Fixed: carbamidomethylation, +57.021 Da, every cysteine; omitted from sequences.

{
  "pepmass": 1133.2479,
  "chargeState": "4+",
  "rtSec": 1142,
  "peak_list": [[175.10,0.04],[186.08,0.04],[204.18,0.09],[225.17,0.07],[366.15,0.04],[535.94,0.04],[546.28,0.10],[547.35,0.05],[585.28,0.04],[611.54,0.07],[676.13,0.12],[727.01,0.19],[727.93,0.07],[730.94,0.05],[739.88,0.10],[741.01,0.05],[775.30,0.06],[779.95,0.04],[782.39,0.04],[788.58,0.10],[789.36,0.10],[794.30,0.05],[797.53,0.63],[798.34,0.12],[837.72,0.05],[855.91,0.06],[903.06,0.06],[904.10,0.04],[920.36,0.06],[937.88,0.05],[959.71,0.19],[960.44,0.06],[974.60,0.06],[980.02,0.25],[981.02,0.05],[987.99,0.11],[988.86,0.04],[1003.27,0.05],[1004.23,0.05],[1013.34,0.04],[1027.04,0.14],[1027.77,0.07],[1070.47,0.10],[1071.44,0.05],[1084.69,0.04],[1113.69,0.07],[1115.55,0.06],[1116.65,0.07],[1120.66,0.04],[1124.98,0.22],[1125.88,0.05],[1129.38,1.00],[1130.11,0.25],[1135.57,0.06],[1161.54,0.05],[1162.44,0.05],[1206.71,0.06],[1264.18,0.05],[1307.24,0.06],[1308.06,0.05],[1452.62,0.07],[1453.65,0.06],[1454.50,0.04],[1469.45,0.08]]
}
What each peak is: 175.10 -> y1 +R, 546.28 -> y4 +NQE, 775.30 -> y6 +ND, 1013.34 -> y8 +TH, 1070.47 -> y9 +G, 535.94 -> y9^2+, 585.28 -> y10^2+ +V, 1452.62 -> y13 +PGE, 727.01 -> y13^2+, 1113.69 -> y19^2+, 1206.71 -> y21^2+ +GE, 1307.24 -> y23^2+ +SN, 1469.45 -> y26^2+ +PNI, 980.02 -> y26^3+, 225.17 -> b2 +HS, 794.30 -> b7, 611.54 -> b11^2+, 676.13 -> b12^2+ +E, 739.88 -> b13^2+ +Q, 797.53 -> b14^2+ +D, 903.06 -> b16^2+ +PN, 959.71 -> b17^2+ +I, 1027.04 -> b27^3+, 788.58 -> b14-18^2+, 1071.44 -> y9 iso1, 1453.65 -> y13 iso1
Leading candidate: HSQGLRDQGNQEQDPNISNGEEEEEKEPGEVGTHNDNQER
Probability: 0.99
Alternative assignments: -
Modifications: none
Monoisotopic mass: 4528.9584 Da
Error: +0.9 ppm
Backbone bonds with an ion: 17 of 39
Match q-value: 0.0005
Residues whose order the peaks leave open: H1-S2, Q3-D7, Q8-Q11, P15-N16, S18-N19, G20-E21, E22-E27, P28-E30, T33-H34, N35-D36, N37-E39

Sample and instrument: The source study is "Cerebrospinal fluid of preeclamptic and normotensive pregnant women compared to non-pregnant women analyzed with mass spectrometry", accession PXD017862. Sample from Homo sapiens. Sample details: material: cerebrospinal fluid; clinical group: non-pregnant. The peptides result from digestion with trypsin. Data were collected with HCD fragmentation on Orbitrap Fusion Lumos. Fragment m/z values are accurate only to about 0.5.